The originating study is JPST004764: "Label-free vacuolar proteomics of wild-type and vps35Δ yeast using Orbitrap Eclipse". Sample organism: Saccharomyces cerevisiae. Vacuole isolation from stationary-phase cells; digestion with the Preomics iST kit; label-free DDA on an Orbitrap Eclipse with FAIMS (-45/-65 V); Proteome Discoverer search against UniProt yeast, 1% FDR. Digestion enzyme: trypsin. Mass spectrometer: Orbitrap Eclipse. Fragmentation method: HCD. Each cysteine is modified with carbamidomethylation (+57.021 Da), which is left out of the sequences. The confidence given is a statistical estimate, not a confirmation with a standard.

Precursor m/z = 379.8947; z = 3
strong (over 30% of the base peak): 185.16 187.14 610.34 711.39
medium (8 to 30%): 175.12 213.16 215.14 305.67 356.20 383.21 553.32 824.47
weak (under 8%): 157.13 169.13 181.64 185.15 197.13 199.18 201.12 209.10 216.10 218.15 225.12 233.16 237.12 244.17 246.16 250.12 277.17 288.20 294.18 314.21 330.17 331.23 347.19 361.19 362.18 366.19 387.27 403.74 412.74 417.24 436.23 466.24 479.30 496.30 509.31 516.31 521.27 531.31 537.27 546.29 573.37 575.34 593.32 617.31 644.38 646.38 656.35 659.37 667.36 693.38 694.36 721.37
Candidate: TIVITGGIHAR
How sure: 99%
Modified residues: none | Molecular formula: C50H88N16O14 | Calculated monoisotopic mass: 1136.6666 Da | Share of listed intensity explained: 76% | Backbone bonds with an ion: 9 of 10 | Protein: Inactive metallocarboxypeptidase ECM14 (ECM14, P38836) | Species: Saccharomyces cerevisiae
Peak assignments:
175.12 y1
185.16 IV-CO internal
187.14 a2
197.13 b2-H2O
209.10 HA internal
213.16 IV internal
215.14 b2
216.10 TGG internal
246.16 y2
277.17 y5++
305.67 y6++
314.21 b3
347.19 y7-H2O++
356.20 y7++
366.19 y3-NH3
383.21 y3
403.74 y8-H2O++
412.74 y8++
496.30 y4
553.32 y5
610.34 y6
693.38 y7-H2O
694.36 y7-NH3
711.39 y7
824.47 y8